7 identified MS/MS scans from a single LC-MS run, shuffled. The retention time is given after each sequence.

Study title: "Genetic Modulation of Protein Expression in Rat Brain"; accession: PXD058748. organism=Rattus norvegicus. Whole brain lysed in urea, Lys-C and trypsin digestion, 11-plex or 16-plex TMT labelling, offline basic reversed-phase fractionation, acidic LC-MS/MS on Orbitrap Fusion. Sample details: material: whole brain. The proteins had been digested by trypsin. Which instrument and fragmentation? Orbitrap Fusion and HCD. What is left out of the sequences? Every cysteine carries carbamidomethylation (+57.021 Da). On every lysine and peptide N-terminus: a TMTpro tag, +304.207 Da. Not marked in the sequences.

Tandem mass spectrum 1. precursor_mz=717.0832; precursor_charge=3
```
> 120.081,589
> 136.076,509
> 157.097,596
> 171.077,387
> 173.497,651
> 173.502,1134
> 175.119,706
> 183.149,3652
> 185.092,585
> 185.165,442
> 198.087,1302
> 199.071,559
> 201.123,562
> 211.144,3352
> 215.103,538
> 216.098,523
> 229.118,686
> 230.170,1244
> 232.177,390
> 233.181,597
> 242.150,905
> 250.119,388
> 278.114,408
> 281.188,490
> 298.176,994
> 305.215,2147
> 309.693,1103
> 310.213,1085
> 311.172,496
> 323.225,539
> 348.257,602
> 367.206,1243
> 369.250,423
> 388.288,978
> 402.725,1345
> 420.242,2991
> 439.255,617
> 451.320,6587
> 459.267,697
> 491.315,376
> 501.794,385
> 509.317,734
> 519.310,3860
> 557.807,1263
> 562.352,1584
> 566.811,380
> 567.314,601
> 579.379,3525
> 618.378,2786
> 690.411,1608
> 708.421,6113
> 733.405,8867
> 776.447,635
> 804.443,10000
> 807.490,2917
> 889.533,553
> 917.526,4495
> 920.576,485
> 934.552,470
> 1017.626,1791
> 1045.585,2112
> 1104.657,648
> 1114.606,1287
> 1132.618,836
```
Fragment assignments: y1 451.320, y2 579.379, y3 708.421, y4 807.490, y5 920.576, y6 1017.626, y6 2+ 509.317, y7 1104.657, b1 420.242, b2 519.310, b3 618.378, b4 733.405, b5 804.443, b6 917.526, b7 1045.585, b8 1132.618, y2-NH3 562.352, y3-H2O 690.411, b8-H2O 1114.606, a2 491.315, a5 776.447, a6 889.533, int(SP-CO) 157.097, int(PL-CO) 183.149, int(SP) 185.092, int(QS-H2O) 198.087, int(VE-CO) 201.123, int(PL) 211.144, int(VD) 215.103, int(QS) 216.098, int(VE) 229.118, int(LQ) 242.150, int(SPL) 298.176, int(PLV) 310.213, int(PLVE) 439.255, int(PLVEQ) 567.314, cleaved tag 305.215
Putative peptide: DVVDALQSPLVEQK, 99%
Eluted at 86.0 min

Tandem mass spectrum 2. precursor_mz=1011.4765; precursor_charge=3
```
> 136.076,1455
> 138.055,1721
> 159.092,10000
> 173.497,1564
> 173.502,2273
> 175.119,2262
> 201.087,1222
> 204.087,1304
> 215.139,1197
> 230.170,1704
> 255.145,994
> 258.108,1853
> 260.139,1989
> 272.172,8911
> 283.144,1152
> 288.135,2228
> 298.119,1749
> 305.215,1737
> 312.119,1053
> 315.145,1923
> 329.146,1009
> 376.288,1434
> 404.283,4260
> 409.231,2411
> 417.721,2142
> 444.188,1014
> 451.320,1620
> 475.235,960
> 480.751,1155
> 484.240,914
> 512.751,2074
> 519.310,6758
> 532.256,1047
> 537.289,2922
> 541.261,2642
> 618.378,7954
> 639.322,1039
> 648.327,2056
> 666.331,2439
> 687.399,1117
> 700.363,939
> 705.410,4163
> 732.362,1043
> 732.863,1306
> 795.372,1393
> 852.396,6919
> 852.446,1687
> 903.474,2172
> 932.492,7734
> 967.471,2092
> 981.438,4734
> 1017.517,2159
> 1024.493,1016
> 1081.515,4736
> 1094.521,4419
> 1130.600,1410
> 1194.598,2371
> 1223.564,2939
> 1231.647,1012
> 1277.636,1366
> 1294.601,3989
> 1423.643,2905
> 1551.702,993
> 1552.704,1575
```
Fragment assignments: y1 175.119, y2 272.172, y3 409.231, y4 537.289, y5 666.331, y6 795.372, y7 852.396, y8 981.438, y9 1094.521, y10 1223.564, y11 1294.601, y12 1423.643, y13 1551.702, b1 404.283, b2 519.310, b3 618.378, b4 705.410, b5 852.446, b6 967.471, b7 1024.493, b8 1081.515, b9 1194.598, y2-NH3 255.145, y5-H2O 648.327, b4-H2O 687.399, b6-CH4SO 903.474, b8-CH4SO 1017.517, b9-CH4SO 1130.600, b10-CH4SO 1231.647, b10-H2O 1277.636, a1 376.288, int(EA) 201.087, int(LT) 215.139, int(QE) 258.108, int(TW-CO) 260.139, int(TW) 288.135, int(WQ) 315.145, int(QEA) 329.146, int(WQE) 444.188, imm(W) 159.092, cleaved tag 305.215, y13 13C 1552.704
Putative peptide: VDVSM[+15.9949]DGGLTWQEAELEGEEQHPR, 99%
Eluted at 68.8 min

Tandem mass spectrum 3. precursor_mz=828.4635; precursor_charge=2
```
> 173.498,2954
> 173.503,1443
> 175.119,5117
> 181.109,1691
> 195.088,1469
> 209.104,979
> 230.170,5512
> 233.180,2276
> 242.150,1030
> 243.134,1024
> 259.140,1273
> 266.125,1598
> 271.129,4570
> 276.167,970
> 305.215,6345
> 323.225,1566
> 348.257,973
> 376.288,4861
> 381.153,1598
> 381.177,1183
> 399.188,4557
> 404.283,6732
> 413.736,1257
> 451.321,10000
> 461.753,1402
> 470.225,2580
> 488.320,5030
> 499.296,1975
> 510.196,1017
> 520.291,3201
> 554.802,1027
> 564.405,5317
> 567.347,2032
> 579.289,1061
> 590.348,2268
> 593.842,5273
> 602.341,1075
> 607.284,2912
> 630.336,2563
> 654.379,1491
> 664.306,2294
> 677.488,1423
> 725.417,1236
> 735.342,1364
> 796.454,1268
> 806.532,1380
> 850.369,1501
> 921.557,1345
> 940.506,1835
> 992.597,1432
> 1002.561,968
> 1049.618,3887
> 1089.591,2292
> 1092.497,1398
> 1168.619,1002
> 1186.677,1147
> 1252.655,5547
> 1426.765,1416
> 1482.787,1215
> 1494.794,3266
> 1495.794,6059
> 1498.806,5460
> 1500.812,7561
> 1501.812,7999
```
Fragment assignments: y1 175.119, y2 276.167, y4 488.320, y9 1002.561, y10 1089.591, y11 1252.655, b1 404.283, b2 567.347, b3 654.379, b4 725.417, b6 940.506, b8 1168.619, y2-NH3 259.140, a1 376.288, cleaved tag 305.215
Putative peptide: VYSATNVELVTR, 90%
Eluted at 56.5 min

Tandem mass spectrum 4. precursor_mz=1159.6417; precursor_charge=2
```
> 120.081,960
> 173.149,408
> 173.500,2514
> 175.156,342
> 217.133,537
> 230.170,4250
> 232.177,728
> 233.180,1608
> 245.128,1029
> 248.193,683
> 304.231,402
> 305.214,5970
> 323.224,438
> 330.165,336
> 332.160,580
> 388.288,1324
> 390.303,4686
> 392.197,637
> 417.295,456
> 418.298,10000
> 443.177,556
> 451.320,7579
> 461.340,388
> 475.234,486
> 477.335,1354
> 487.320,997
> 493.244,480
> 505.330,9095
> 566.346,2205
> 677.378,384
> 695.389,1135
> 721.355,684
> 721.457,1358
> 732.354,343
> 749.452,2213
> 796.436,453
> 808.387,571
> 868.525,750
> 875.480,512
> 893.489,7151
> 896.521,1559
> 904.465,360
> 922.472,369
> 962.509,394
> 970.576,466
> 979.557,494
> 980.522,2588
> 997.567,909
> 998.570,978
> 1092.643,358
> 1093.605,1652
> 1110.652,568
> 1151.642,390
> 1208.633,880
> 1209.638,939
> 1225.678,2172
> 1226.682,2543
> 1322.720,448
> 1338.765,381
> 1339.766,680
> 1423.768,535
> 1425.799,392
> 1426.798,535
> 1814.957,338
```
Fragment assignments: y1 451.320, y2 566.346, y3 695.389, y4 796.436, y5 893.489, y6 980.522, y7 1093.605, y8 1208.633, b1 418.298, b2 505.330, b4 749.452, b5 896.521, b6 997.567, b7 1110.652, b8 1225.678, b9 1338.765, b10 1425.799, y3-H2O 677.378, y5-H2O 875.480, y6-H2O 962.509, b2-H2O 487.320, b6-H2O 979.557, b7-H2O 1092.643, a1 390.303, a2 477.335, a4 721.457, a5 868.525, int(PF-CO) 217.133, int(PF) 245.128, int(TLD) 330.165, int(SPF) 332.160, int(PFF) 392.197, int(PTED) 443.177, int(PFFT) 493.244, int(PFFTLD) 721.355, imm(F) 120.081, cleaved tag 305.214, b6 13C 998.570, y8 13C 1209.638, b8 13C 1226.682, b10 13C 1426.798
Putative peptide: LSPFFTLDLSPTEDK, 99%
Eluted at 96.9 min

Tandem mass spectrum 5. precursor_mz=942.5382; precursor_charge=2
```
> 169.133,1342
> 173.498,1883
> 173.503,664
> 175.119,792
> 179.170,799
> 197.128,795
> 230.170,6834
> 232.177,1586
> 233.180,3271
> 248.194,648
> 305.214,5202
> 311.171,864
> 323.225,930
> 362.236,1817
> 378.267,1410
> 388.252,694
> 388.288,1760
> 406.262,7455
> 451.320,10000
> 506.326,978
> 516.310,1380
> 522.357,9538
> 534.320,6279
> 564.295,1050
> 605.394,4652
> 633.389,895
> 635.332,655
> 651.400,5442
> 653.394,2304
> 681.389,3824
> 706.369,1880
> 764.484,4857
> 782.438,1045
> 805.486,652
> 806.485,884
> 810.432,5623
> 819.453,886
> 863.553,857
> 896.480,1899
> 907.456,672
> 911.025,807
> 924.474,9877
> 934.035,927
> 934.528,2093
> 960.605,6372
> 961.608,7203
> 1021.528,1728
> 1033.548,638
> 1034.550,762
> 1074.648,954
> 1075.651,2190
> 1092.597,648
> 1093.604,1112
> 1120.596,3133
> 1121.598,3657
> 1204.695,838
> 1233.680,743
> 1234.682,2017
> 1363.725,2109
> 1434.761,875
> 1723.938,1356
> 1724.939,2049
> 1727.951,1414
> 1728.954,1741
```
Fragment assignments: y1 451.320, y2 522.357, y3 651.400, y4 764.484, y5 863.553, y6 960.605, y7 1074.648, b1 406.262, b2 534.320, b3 681.389, b4 810.432, b5 924.474, b6 1021.528, b7 1120.596, b8 1233.680, y3-H2O 633.389, b2-H2O 516.310, b5-NH3 907.456, a1 378.267, a2 506.326, a3 653.394, a4 782.438, a5 896.480, a7 1092.597, p-NH3 2+ 934.035, int(PV-CO) 169.133, int(PV) 197.128, int(NPV) 311.171, cleaved tag 305.214, y6 13C 961.608, b7 13C 1121.598
Putative peptide: TQFENPVLEAK, 99%
Eluted at 66.8 min

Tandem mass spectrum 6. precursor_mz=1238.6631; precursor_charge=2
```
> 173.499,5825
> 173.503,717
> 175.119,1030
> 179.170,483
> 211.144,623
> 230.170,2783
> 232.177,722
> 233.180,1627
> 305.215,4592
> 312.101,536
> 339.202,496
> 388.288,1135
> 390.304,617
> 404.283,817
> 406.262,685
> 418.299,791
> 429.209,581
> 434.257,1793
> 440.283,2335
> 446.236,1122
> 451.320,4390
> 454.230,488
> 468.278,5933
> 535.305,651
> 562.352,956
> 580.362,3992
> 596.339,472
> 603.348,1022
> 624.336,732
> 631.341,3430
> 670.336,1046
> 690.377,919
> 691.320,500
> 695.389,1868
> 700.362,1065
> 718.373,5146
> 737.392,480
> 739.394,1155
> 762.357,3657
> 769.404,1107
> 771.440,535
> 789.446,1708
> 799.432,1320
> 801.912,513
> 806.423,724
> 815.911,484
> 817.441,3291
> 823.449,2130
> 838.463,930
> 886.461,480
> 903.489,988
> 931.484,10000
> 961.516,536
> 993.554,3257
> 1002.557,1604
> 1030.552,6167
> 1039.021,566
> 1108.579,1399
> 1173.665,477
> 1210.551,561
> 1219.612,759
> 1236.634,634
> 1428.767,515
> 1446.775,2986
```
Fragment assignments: y1 451.320, y2 580.362, y3 695.389, y4 823.449, y6 993.554, y7 1108.579, y8 1236.634, y10 1446.775, b1 468.278, b2 631.341, b3 718.373, b4 817.441, b5 931.484, b6 1030.552, y2-H2O 562.352, y4-NH3 806.423, y8-NH3 1219.612, y10-H2O 1428.767, b3-H2O 700.362, b4-H2O 799.432, a1 440.283, a2 603.348, a3 690.377, a4 789.446, a5 903.489, a6 1002.557, int(PI) 211.144, int(PIQ) 339.202, int(PIQD) 454.230, int(PIQDGI) 624.336, cleaved tag 305.215
Putative peptide: YYSVNVPIQDGIQDEK, 99%
Eluted at 76.7 min

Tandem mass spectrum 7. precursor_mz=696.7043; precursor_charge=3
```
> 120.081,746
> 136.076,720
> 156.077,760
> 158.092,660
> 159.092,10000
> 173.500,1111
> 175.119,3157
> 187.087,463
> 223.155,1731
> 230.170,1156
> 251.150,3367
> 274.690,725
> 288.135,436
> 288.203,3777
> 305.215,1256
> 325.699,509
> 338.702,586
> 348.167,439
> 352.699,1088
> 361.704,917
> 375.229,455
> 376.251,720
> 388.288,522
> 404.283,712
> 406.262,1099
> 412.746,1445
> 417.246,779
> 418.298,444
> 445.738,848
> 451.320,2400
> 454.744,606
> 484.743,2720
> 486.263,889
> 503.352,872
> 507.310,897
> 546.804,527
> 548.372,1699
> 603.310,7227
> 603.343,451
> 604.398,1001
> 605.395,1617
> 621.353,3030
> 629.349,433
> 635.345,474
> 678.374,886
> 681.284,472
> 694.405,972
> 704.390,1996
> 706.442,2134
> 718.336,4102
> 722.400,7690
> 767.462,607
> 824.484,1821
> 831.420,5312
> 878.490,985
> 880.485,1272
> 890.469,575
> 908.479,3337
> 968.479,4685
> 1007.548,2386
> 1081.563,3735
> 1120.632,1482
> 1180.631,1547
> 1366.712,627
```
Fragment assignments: y1 175.119, y2 288.203, y3 417.246, y5 603.310, y6 718.336, y7 831.420, y8 968.479, y8 2+ 484.743, y9 1081.563, y10 1180.631, y11 1366.712, b1 406.262, b2 507.310, b3 621.353, b4 722.400, b5 908.479, b6 1007.548, b7 1120.632, b8 2+ 629.349, y1-NH3 158.092, b3-H2O 603.343, b4-H2O 704.390, b5-H2O 890.469, a4 694.405, a5 880.485, int(LH-CO) 223.155, int(LH) 251.150, int(TW) 288.135, imm(W) 159.092, cleaved tag 305.215
Putative peptide: TTNTWVLHLDGEELR, 99%
Eluted at 77.2 min